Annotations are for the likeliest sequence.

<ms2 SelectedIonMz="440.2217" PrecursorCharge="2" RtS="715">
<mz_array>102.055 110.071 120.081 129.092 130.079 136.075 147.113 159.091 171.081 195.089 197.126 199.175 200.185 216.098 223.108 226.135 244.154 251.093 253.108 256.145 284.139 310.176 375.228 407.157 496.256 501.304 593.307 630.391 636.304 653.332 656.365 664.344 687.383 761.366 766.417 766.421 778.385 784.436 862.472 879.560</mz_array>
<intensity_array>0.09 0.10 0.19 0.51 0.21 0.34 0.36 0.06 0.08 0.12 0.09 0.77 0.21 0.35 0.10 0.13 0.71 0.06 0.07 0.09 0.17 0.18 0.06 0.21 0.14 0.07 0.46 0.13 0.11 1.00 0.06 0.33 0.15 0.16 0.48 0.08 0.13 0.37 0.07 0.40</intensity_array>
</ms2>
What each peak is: y4 = 593.307, y1 = 147.113, b2 = 216.098, Imm-Y = 136.075, y5 = 664.344, y2 = 310.176, y6-NH3 = 761.366, y3 = 496.256, y6 = 778.385, Imm-W = 159.091
Sequences that fit:
#1 TNAPWYK | confident
Modifications: none; Molecular formula: C42H58N10O11; Monoisotopic mass: 878.4287 Da; Precursor mass error: +0.2 ppm; Explained intensity: 27%; Backbone bonds with an ion: 6 of 6

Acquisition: The digesting enzyme was trypsin.